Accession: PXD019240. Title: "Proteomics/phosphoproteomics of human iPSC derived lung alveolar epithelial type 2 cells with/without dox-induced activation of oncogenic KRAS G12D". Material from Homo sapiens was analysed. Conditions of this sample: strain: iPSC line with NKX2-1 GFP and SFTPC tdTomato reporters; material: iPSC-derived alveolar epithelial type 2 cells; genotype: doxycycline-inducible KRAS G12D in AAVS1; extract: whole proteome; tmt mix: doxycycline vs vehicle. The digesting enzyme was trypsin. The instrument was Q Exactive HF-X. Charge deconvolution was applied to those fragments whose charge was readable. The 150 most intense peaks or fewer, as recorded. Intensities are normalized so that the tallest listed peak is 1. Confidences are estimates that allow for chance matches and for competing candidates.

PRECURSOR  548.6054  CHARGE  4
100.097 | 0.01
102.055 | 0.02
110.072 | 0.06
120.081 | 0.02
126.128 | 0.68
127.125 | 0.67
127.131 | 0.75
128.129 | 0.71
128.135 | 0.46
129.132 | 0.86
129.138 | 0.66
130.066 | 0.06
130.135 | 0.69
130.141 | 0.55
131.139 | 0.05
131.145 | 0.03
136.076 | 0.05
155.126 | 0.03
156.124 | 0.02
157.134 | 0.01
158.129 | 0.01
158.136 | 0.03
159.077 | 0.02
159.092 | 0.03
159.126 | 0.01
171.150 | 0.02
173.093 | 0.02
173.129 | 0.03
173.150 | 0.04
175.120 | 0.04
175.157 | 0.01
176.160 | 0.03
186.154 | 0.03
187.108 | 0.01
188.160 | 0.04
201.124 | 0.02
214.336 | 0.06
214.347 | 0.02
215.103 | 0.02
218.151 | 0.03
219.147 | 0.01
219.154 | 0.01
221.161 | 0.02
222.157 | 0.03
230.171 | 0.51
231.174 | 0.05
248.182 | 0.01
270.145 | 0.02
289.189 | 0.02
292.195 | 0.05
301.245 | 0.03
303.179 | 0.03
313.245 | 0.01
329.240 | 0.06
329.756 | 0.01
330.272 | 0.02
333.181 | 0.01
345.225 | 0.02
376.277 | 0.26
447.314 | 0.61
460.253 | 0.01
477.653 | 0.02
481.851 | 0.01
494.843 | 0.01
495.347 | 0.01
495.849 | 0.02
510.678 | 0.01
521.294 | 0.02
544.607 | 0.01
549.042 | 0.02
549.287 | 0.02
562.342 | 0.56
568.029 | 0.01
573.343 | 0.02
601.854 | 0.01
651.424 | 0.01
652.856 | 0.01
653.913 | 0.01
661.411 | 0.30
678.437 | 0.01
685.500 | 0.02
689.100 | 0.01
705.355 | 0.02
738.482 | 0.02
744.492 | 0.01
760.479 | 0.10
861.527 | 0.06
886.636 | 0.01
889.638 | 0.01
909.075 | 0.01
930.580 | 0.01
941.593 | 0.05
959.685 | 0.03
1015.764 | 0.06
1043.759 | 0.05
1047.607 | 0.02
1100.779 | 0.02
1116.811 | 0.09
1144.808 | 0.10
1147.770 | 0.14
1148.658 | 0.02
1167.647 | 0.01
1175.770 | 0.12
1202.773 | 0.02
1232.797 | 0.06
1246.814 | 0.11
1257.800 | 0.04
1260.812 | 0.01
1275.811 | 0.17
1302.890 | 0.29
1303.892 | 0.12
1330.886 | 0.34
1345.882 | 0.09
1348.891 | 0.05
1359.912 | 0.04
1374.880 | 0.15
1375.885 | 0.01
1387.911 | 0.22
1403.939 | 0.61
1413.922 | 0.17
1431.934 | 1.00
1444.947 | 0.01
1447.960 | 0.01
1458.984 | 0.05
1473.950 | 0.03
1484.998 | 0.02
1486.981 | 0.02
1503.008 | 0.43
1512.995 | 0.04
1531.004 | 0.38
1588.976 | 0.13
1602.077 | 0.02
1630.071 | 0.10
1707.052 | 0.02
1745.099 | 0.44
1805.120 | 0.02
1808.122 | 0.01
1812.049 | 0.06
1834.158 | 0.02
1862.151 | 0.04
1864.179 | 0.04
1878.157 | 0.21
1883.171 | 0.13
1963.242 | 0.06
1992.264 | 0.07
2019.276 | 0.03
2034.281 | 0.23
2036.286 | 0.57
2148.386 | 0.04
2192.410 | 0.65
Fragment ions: 376.277 y1 +K[TMT6plex] | 447.314 y2 +A | 562.342 y3 +D | 661.411 y4 +V | 760.479 y5 +V | 861.527 y6 +T | 1047.607 y7 +W | 1148.658 y8 +T | 329.240 b1 +[TMT6plex]-V | 1043.759 b3 +K[TMT6plex]K[TMT6plex] | 1144.808 b4 +T | 1330.886 b5 +W | 1431.934 b6 +T | 1531.004 b7 +V | 1630.071 b8 +V | 1745.099 b9 +D | 1413.922 b6-H2O | 1512.995 b7-H2O | 301.245 a1 | 1015.764 a3 | 1116.811 a4 | 1302.890 a5 | 1403.939 a6 | 1503.008 a7 | 1602.077 a8 | 173.129 int. TV-CO | 187.108 int. VD-CO | 201.124 int. TV | 215.103 int. VD | 159.092 W immonium | 230.171 intact tag | 126.128 reporter ion | 127.125 reporter ion | 127.131 reporter ion | 128.129 reporter ion | 128.135 reporter ion | 129.132 reporter ion | 129.138 reporter ion | 130.135 reporter ion | 130.141 reporter ion | 131.139 reporter ion | 131.145 reporter ion | 231.174 intact tag iso1 | 1303.892 a5 iso1
Candidate: [TMT6plex]-VK[TMT6plex]K[TMT6plex]TWTVVDAK[TMT6plex], probability 99%
Modifications: a TMT 6/10/11-plex tag on the N-terminus, a TMT 6/10/11-plex tag on K2, a TMT 6/10/11-plex tag on K3 and a TMT 6/10/11-plex tag on K11 | Calculated monoisotopic mass: 2190.3912 Da | Error: +0.6 ppm | Explained intensity: 72% | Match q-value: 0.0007 | Precursor neutral mass: 2190.392 Da